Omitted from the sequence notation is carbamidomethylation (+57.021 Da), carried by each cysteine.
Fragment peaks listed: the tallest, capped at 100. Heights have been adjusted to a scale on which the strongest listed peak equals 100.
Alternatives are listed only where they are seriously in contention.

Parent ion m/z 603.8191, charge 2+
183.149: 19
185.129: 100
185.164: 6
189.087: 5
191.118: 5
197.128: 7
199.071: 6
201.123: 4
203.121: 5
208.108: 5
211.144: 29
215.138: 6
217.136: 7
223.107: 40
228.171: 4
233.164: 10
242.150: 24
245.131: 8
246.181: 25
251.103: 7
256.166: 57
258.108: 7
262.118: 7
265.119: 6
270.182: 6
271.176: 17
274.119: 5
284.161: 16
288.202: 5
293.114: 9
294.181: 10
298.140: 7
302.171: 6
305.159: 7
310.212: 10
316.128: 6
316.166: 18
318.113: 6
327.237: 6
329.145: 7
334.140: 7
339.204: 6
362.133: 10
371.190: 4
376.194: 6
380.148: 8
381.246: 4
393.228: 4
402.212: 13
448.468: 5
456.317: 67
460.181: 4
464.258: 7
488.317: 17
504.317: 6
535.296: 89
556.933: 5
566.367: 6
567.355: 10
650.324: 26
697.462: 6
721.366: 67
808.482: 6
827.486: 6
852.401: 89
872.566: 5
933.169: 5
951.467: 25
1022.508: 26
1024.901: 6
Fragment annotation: 393.228 -> y_3+ +AFR, 464.258 -> y_4+ +A, 535.296 -> y_5+ +A, 650.324 -> y_6+ +D, 721.366 -> y_7+ +A, 852.401 -> y_8+ +M, 951.467 -> y_9+ +V, 1022.508 -> y_10+ +A, 185.129 -> b_2+ +LA, 256.166 -> b_3+ +A, 305.159 -> y_2-NH3+, 376.194 -> y_3-NH3+, 228.171 -> a_3+, 242.150 -> AAV internal, 258.108 -> ADA internal, 318.113 -> MAD internal, 329.145 -> ADAA internal
Likeliest peptide: LAAVMADAAAFR [very high, 99%]
Elemental formula: C53H87N15O15S
Monoisotopic mass: 1205.6227 Da
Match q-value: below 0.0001
Protein match: Uncharacterized protein (LMXM_05_0650, E9AKH1)
Measured neutral mass: 1205.624 Da

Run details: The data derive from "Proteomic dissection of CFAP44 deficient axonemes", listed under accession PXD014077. The sample originates from Leishmania mexicana MHOM/GT/2001/U1103. The sample: strain: MHOM/GT/2001/U1103 Cas9 T7; material: flagellar skeletons (axonemes) of promastigotes; genotype: parental (Cas9 T7); extract: detergent- and salt-insoluble flagellar skeleton fraction. Enzymatic digestion was performed using trypsin. Instrument and fragmentation method: Q Exactive, HCD.